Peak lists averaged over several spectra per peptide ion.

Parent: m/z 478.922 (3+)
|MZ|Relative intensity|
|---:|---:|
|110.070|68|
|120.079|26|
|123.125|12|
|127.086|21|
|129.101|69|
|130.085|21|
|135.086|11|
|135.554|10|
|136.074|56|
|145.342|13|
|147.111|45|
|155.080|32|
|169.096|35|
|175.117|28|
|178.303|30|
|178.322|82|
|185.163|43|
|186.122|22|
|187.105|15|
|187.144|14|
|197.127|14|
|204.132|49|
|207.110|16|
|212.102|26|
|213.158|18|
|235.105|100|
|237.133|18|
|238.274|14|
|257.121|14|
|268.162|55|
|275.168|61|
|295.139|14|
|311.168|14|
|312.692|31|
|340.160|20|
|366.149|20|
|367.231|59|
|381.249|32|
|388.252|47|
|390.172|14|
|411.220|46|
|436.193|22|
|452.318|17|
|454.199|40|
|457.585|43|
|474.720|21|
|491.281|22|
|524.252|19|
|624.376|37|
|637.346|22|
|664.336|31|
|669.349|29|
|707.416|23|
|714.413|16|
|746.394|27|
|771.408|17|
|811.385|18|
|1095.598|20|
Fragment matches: imm. H (110.07); a2 (127.09); y1-H2O (129.10); y1-NH3 (130.09); y1 (147.11); b2 (155.08); int(VI-CO) (185.16); y4-NH3^2 (186.12); y2-NH3 (187.11); y2 (204.13); b3 (212.10); int(VI) (213.16); int(HV) (237.13); int(GPL) (268.16); y3 (275.17); y6^2 (312.69); b4 (340.16); y4 (388.25); b6-H2O (436.19); b6 (454.20); precursor-CH4SO^3 (457.59); b10^2 (474.72); y9^2 (491.28); b11^2 (524.25); y6 (624.38); y14-CH4SO^2 (637.35); b8 (664.34); y14^2 (669.35); y7-CH4SO (707.42); y7 (771.41); b9 (811.39); y11 (1095.60)
Peptide: PGGQGGPLM(+15.99)HVIAGK (99%)
PTMs: oxidation on M9
Matched intensity: 58%
Bonds covered: 12 of 14
Species: Escherichia coli

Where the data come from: Derived from Escherichia coli. MS2 fragmentation method: HCD.